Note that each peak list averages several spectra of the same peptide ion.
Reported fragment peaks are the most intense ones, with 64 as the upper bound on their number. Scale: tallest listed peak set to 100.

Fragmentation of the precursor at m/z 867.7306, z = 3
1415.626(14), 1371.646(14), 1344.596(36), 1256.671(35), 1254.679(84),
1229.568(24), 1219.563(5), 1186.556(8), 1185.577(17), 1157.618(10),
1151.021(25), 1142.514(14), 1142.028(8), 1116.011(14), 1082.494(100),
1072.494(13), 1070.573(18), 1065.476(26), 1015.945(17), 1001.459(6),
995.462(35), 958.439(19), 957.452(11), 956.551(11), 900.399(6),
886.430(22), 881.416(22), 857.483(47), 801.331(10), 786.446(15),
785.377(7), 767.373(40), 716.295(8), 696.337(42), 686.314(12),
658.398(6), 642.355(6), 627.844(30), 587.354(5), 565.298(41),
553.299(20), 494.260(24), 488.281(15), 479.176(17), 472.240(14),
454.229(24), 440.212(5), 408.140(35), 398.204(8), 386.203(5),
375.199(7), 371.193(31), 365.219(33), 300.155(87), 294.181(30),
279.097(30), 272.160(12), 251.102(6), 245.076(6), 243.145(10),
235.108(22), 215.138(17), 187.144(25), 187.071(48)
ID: DAIATVN[+0.9840]KQEDAN[+0.9840]FSNNAMAEAFK
Certainty: very high
PTMs: deamidation on N7 and deamidation on N13 | Theoretical neutral mass: 2600.1701 Da | Residues whose order the peaks leave open: D1-A2, N7-D11, F23-K24
Labelled peaks:
1415.626(14) [y13+], 1371.646(14) [?], 1344.596(36) [y12+], 1256.671(35) [?], 1254.679(84) [?],
1229.568(24) [y11+], 1219.563(5) [?], 1186.556(8) [b11+], 1185.577(17) [?], 1157.618(10) [?],
1151.021(25) [?], 1142.514(14) [y21-H2O++], 1142.028(8) [?], 1116.011(14) [?], 1082.494(100) [y10+],
1072.494(13) [?], 1070.573(18) [?], 1065.476(26) [y19++], 1015.945(17) [y18++], 1001.459(6) [?],
995.462(35) [y9+], 958.439(19) [?], 957.452(11) [?], 956.551(11) [?], 900.399(6) [?],
886.430(22) [?], 881.416(22) [y8+], 857.483(47) [?], 801.331(10) [?], 786.446(15) [?],
785.377(7) [?], 767.373(40) [y7+], 716.295(8) [?], 696.337(42) [y6+], 686.314(12) [?],
658.398(6) [?], 642.355(6) [?], 627.844(30) [?], 587.354(5) [?], 565.298(41) [y5+],
553.299(20) [b6-H2O+], 494.260(24) [y4+], 488.281(15) [?], 479.176(17) [?], 472.240(14) [b5+],
454.229(24) [b5-H2O+], 440.212(5) [?], 408.140(35) [?], 398.204(8) [?], 386.203(5) [internal KQE],
375.199(7) [?], 371.193(31) [b4+], 365.219(33) [y3+], 300.155(87) [b3+], 294.181(30) [y2+],
279.097(30) [?], 272.160(12) [a3+], 251.102(6) [?], 245.076(6) [internal ED], 243.145(10) [?],
235.108(22) [internal FS], 215.138(17) [?], 187.144(25) [?], 187.071(48) [b2+]

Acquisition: Organism: Escherichia coli. Precursors were fragmented using HCD.